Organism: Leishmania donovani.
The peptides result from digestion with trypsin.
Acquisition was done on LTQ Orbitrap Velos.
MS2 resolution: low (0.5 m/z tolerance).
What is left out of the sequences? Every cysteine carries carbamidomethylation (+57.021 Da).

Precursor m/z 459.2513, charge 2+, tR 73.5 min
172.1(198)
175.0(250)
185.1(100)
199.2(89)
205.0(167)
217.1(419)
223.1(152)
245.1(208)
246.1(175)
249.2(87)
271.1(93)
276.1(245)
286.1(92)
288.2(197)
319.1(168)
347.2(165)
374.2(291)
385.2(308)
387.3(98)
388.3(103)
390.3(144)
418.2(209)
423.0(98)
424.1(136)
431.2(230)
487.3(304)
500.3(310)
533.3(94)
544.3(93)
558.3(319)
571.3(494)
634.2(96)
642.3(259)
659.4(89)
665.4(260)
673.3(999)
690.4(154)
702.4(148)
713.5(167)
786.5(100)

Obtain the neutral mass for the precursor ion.
916.488 Da, where the mass equals 2 times (m/z − 1.00728).

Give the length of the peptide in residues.
The peptide is 9 residues long.

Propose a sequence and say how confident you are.
FGAAADPLR
Match confidence: confident, 99%

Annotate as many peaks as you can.
175.0 = y1 | 205.0 = b2 | 276.1 = b3 | 286.1 = y5++ | 288.2 = y2 | 347.2 = b4 | 385.2 = y3 | 418.2 = b5 | 500.3 = y4 | 533.3 = b6 | 571.3 = y5 | 642.3 = y6 | 713.5 = y7

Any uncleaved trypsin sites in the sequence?
No site was missed.